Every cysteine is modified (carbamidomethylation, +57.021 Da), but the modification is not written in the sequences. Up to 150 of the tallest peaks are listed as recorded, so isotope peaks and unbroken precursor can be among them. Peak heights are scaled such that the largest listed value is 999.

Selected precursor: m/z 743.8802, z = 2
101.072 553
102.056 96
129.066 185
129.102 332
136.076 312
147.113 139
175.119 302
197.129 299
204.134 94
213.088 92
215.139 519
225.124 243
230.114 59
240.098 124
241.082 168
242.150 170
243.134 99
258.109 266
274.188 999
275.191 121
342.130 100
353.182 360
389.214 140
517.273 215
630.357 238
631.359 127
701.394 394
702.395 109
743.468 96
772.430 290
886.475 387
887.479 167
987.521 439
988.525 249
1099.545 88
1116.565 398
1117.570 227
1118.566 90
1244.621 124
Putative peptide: ELQETNAALQDVR
How sure: 0.99
PTMs: none
Chemical formula: C61H103N19O24
Precursor error: +2.4 ppm
Explained intensity: 81%
Backbone bonds with an ion: 11 of 12
Neutral mass: 1485.746 Da
Order not shown by the fragments: E1-L2
Fragment ions: 175.119 y1, 274.188 y2, 389.214 y3, 517.273 y4, 630.357 y5, 701.394 y6, 772.430 y7, 886.475 y8, 987.521 y9, 1116.565 y10, 1244.621 y11, 243.134 b2, 1099.545 y10-NH3, 225.124 b2-H2O, 353.182 b3-H2O, 102.056 a1, 215.139 a2, 230.114 int. QE-CO, 240.098 int. QE-H2O, 242.150 int. LQ, 258.109 int. QE, 101.072 immonium Q, 275.191 y2 iso1, 631.359 y5 iso1, 702.395 y6 iso1, 887.479 y8 iso1, 988.525 y9 iso1, 1117.570 y10 iso1, 1118.566 y10 iso2

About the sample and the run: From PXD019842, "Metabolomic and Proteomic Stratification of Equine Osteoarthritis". Organism(s): Equus caballus. Sample details: material: synovial fluid; extract: ProteoMiner depleted. The peptides result from digestion with trypsin. The instrument was Q Exactive.